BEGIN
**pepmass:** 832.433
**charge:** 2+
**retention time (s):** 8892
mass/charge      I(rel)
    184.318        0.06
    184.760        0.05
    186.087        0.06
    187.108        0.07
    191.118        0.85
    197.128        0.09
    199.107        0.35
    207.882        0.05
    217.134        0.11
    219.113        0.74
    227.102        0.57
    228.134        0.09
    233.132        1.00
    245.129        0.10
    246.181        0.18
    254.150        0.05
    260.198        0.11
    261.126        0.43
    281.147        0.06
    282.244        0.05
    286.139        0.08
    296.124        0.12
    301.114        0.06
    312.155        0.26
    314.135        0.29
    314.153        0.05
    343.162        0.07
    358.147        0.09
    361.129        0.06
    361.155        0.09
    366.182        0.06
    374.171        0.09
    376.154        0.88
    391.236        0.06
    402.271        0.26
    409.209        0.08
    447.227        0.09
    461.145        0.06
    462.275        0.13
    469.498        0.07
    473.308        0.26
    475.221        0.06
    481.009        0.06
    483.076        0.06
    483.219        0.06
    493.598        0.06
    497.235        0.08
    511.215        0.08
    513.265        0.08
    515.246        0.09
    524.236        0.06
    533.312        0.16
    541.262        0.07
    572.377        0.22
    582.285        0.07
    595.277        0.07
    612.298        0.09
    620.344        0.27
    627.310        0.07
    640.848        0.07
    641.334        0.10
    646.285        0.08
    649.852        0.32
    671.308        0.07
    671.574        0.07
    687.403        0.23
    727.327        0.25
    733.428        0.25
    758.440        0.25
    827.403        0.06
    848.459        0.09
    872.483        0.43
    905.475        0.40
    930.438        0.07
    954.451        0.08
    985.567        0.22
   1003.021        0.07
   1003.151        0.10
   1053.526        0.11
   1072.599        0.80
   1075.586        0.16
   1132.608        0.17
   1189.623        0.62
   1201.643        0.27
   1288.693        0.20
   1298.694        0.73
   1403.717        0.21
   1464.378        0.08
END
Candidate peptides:
* AFFPESLNADVAGVVK: highly likely
Modifications: none; Theoretical neutral mass: 1662.8617 Da; From protein: Glutamyl-tRNA(Gln) amidotransferase subunit A (gatA, Q8KFQ4); Observed mass: 1662.851 Da
Assigned peaks: a2 at 191.118 | y11 at 1072.599 | b2 at 219.113 | y13 at 1298.694 | y9 at 872.483 | y13++ at 649.852 | int PES at 314.135 | y12 at 1201.643 | y5 at 473.308 | y4 at 402.271 | y8 at 758.440 | y7 at 687.403 | y6 at 572.377 | y10 at 985.567 | y2 at 246.181 | int PES-H2O at 296.124 | y13-NH3++ at 641.334 | int PESLNA at 612.298 | int FPE at 374.171 | int VAG at 228.134 | int ADV at 286.139 | int PESLN at 541.262 | int DVAG at 343.162 | y13-H2O++ at 640.848 | b3 at 366.182 | int NAD at 301.114

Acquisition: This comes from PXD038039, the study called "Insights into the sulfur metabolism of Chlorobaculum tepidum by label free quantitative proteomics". The sample under study is from Chlorobaculum tepidum TLS. The sample: material: whole cell lysate; time: 40 hours post incubation. The digestion used trypsin. Fragmentation type: HCD.